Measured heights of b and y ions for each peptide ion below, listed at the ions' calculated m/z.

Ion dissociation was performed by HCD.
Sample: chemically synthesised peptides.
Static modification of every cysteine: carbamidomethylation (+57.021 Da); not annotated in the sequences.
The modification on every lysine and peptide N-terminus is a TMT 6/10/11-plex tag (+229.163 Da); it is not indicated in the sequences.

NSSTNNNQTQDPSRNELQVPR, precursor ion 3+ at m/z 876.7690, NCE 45
175.119,55.0 = y1
272.172,81.0 = y2
344.213,48.0 = b1
371.240,19.0 = y3
431.245,36.0 = b2
499.299,15.0 = y4
506.288,3.0 = y8++
518.277,36.0 = b3
549.804,4.0 = y9++
598.331,100.0 = y10++
612.383,41.0 = y5
619.325,28.0 = b4
733.368,42.0 = b5
741.425,16.0 = y6
770.397,2.0 = y13++
847.411,31.0 = b6
855.468,33.0 = y7
944.441,8.0 = b15++
961.454,20.0 = b7
1005.491,2.0 = y17++
1008.962,4.0 = b16++
1065.504,2.0 = b17++
1089.512,6.0 = b8
1129.533,3.0 = b18++
1190.560,3.0 = b9
1195.654,14.0 = y10
1433.645,6.0 = b11

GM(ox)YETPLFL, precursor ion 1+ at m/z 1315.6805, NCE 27
279.170,4.0 = y2
434.227,8.0 = b2
489.307,9.0 = y4
590.355,3.0 = y5
597.290,10.0 = b3
726.333,39.0 = b4
827.381,100.0 = b5
1037.517,23.0 = b7
1184.586,32.0 = b8

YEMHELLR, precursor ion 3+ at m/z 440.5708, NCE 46
175.119,58.4 = y1
288.203,10.8 = y2
334.198,3.1 = y5++
393.234,66.2 = b1
401.287,20.0 = y3
522.276,100.0 = b2
530.330,24.6 = y4
653.317,18.5 = b3
667.389,4.6 = y5

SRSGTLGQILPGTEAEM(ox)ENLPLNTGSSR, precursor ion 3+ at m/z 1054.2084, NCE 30
406.204,5.7 = y4
416.220,5.7 = y8++
507.252,5.7 = y5
508.788,20.0 = b8++
565.330,51.4 = b9++
621.872,100.0 = b10++
670.398,2.9 = b11++
698.909,5.7 = b12++
734.379,2.9 = y7
749.433,5.7 = b13++
813.954,17.1 = b14++
831.432,74.3 = y8
849.473,11.4 = b15++
913.994,20.0 = b16++
944.516,11.4 = y9
959.944,34.3 = y18++
987.512,5.7 = b17++
1052.033,8.6 = b18++
1058.559,14.3 = y10
1109.055,20.0 = b19++
1129.653,14.3 = b9
1165.597,28.6 = b20++
1187.601,8.6 = y11
1242.737,45.7 = b10
1270.665,8.6 = b22++
1334.637,5.7 = y12
1463.679,2.9 = y13
1534.717,2.9 = y14
1918.881,8.6 = y18

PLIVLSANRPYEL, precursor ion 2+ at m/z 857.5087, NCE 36
132.102,1.0 = y1
327.223,5.0 = b1
424.208,3.0 = y3
440.307,100.0 = b2
521.261,22.0 = y4
553.391,92.0 = b3
597.382,43.0 = b9++
652.460,69.0 = b4
677.362,5.0 = y5
727.440,13.0 = b11++
765.544,39.0 = b5
791.405,5.0 = y6
791.961,31.0 = b12++
852.576,18.0 = b6
862.442,12.0 = y7
923.613,6.0 = b7
949.474,30.0 = y8
1037.656,8.0 = b8
1062.558,32.0 = y9
1161.626,50.0 = y10
1274.710,26.0 = y11
1387.794,8.0 = y12

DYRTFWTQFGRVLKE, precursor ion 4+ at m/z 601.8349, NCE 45
148.060,3.0 = y1
332.684,17.0 = b3++
345.197,100.0 = b1
383.208,4.0 = b4++
456.742,5.0 = b5++
465.800,4.0 = y6++
505.318,40.0 = y2
508.260,14.0 = b2
539.335,7.0 = y7++
549.782,7.0 = b6++
563.290,3.0 = b11+++
600.306,12.0 = b7++
603.364,14.0 = y8++
618.402,34.0 = y3
653.888,26.0 = y9++
664.335,22.0 = b8++
687.381,19.0 = y14+++
717.471,15.0 = y4
737.869,5.0 = b9++
746.927,11.0 = y10++
766.380,10.0 = b10++
820.462,8.0 = y11++
870.985,7.0 = y12++

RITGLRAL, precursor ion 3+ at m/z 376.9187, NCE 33
132.102,30.5 = y1
193.639,45.1 = b1++
203.139,13.4 = y2
250.181,2.4 = b2++
329.216,24.4 = b4++
359.240,21.9 = y3
385.758,28.1 = b5++
386.271,13.4 = b1
463.809,3.7 = b6++
472.324,25.6 = y4
529.346,100.0 = y5
630.393,57.3 = y6
743.477,14.6 = y7

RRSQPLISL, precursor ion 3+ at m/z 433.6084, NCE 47
132.102,100.0 = y1
193.639,1.4 = b1++
219.134,42.8 = y2
271.690,15.7 = b2++
315.206,34.3 = b3++
379.235,54.3 = b4++
386.271,14.3 = b1
427.762,80.0 = b5++
484.304,27.1 = b6++
542.372,2.9 = b2
629.404,5.7 = b3
757.463,2.9 = b4
854.516,8.6 = b5
967.600,2.9 = b6

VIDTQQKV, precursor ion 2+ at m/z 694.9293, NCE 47
329.239,100.0 = b1
442.323,29.0 = b2
475.344,28.0 = y2
557.350,86.0 = b3
603.403,15.0 = y3
658.397,17.0 = b4
731.461,5.0 = y4
786.456,15.0 = b5
832.509,13.0 = y5
914.514,8.0 = b6
947.536,6.0 = y6
1060.620,5.0 = y7

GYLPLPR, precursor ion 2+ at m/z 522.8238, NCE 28
175.119,33.0 = y1
272.172,18.0 = y2
287.192,9.0 = b1
385.256,2.0 = y3
450.255,24.0 = b2
482.309,23.0 = y4
563.339,89.0 = b3
595.393,10.0 = y5
660.392,14.0 = b4
758.456,8.0 = y6
773.476,100.0 = b5
870.529,5.0 = b6

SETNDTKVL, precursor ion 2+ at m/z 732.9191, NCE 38
231.170,7.0 = y2
317.202,30.0 = b1
446.245,43.0 = b2
547.292,17.0 = b3
588.428,18.0 = y3
617.838,93.0 = b7++
661.335,13.0 = b4
667.372,54.0 = b8++
689.476,80.0 = y4
776.362,100.0 = b5
804.503,9.0 = y5
877.410,14.0 = b6
918.546,11.0 = y6
1019.593,15.0 = y7
1148.636,11.0 = y8

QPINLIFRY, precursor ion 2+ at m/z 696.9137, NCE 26
338.182,2.0 = y2
358.229,100.0 = b1
455.282,3.0 = b2
485.251,3.0 = y3
518.303,1.0 = y8++
568.366,5.0 = b3
598.335,3.0 = y4
606.377,34.0 = b8++
682.409,11.0 = b4
711.419,2.0 = y5
795.493,14.0 = b5
825.462,4.0 = y6
908.577,13.0 = b6
938.546,1.0 = y7
1035.599,72.0 = y8
1055.645,4.0 = b7